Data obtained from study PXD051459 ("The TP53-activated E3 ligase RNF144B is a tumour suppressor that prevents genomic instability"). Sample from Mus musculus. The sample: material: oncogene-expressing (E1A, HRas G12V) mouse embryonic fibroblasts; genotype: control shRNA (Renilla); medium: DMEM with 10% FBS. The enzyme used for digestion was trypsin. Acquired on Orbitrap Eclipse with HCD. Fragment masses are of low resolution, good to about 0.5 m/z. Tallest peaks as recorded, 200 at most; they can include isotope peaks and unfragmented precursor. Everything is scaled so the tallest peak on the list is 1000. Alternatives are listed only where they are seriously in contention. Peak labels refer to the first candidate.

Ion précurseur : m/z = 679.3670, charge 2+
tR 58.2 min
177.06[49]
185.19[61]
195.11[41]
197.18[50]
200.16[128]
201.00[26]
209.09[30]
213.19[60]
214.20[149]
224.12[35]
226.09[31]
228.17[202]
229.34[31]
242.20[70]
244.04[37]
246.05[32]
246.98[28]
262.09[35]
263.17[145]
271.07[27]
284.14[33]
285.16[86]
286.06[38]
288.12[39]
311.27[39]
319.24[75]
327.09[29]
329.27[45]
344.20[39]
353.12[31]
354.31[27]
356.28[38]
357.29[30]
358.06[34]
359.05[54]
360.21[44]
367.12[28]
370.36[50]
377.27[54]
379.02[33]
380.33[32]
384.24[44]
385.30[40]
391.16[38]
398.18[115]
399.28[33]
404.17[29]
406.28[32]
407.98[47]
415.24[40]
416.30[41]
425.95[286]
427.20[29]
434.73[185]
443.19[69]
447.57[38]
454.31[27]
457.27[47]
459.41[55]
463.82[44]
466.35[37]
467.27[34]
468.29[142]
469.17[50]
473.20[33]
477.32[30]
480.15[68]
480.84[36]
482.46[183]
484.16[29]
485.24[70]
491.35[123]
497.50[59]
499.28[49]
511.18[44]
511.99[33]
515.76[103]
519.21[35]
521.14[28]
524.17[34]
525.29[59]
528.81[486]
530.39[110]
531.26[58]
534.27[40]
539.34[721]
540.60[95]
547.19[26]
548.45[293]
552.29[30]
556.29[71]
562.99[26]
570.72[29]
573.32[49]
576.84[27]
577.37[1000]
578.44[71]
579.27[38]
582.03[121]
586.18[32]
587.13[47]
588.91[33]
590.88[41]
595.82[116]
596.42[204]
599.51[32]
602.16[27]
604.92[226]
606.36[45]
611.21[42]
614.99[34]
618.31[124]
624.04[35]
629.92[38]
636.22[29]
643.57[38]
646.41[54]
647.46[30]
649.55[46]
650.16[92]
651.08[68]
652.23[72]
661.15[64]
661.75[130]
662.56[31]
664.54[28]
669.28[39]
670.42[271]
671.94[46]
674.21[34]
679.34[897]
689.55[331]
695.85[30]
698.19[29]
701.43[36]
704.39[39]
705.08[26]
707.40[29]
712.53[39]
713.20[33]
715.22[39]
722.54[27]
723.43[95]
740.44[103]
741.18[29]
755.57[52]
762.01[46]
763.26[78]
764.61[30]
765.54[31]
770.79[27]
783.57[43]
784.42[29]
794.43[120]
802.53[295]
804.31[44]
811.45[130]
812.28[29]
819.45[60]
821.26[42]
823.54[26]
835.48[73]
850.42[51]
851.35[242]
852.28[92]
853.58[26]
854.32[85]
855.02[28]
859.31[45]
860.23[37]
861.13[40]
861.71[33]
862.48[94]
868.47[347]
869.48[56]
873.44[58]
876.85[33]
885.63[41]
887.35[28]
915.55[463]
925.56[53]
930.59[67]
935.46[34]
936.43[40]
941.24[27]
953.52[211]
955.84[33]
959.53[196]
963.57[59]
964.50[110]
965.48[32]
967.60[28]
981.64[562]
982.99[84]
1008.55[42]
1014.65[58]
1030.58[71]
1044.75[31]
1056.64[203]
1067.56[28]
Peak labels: y2 +LM at 263.17 | y3 +N at 377.27 | y6 +AGI at 618.31 | y7 +A at 689.55 | y9 +PS at 873.44 | b2 +QI at 242.20 | b3 +S at 329.27 | b7 at 740.44 | b8 +A at 811.45 | b9 +G at 868.47 | b9^2 at 434.73 | b10 +I at 981.64 | b10^2 at 491.35 | b11^2 +N at 548.45 | b12^2 +L at 604.92 | b2-H2O at 224.12 | b4-NH3 at 468.29 | b7-NH3 at 723.43 | b8-NH3 at 794.43 | b10-H2O at 963.57 | b10-NH3 at 964.50 | a2 at 214.20 | a4 at 457.27 | parent-H2O^2 at 670.42 | b4-NH3 iso1 at 469.17 | b8 iso1 at 812.28 | b9 iso1 at 869.48 | b10-NH3 iso1 at 965.48
Peptide candidates:
  QISRPSAAGINLM (99%)
PTMs: none | Elemental formula: C57H100N18O18S | Calculated monoisotopic mass: 1356.7184 Da | Error: +0.8 ppm | Matched intensity: 24% | Bonds covered: 10 of 12 | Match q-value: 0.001 | Species: Mus musculus | Termini: one end was not made by the enzyme | Order taken from the database: Q1-I2, P5-S6